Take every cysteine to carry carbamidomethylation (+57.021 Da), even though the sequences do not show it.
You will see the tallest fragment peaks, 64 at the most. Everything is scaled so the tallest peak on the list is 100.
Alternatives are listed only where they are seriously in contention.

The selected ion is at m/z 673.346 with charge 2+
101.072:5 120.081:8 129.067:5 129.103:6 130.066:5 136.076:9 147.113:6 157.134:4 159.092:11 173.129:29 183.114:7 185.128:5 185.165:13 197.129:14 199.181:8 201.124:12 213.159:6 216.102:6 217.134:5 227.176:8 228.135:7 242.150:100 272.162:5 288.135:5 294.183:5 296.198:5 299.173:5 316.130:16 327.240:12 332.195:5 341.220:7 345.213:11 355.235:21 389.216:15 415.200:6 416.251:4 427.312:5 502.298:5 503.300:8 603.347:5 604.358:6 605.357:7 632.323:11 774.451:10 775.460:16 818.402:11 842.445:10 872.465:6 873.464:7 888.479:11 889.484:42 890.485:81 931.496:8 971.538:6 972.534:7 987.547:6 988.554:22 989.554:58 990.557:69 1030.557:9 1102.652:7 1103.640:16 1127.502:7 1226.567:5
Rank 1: WEVLWSEAPTK
Match confidence: very likely
Modifications: none | Monoisotopic mass: 1344.6714 Da | Intensity explained: 12% | Backbone bonds with an ion: 7 of 10 | Protein match: F-box and leucine rich repeat protein 4 (FBXL4, A0A8V0XJK1) | Position in protein: 171-181 | Taxon: Gallus gallus | Precursor neutral mass: 1344.677 Da
Peaks accounted for:
  129.103 y1-H2O
  147.113 y1
  159.092 Imm-W
  288.135 a2
  316.130 b2
  345.213 y3
  415.200 b3
  416.251 y4
  632.323 y6
  818.402 y7
  931.496 y8
  1030.557 y9

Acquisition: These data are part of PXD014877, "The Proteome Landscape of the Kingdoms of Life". Automated in-StageTip (PreOmics iST) lysis, reduction and alkylation at 95 °C, trypsin/LysC digestion; eukaryotic peptides fractionated into 8 high-pH reversed-phase fractions; nanoLC on uPAC micropillar columns, label-free DDA on Q Exactive HF-X. Proteins were digested with trypsin. Fragmentation: HCD.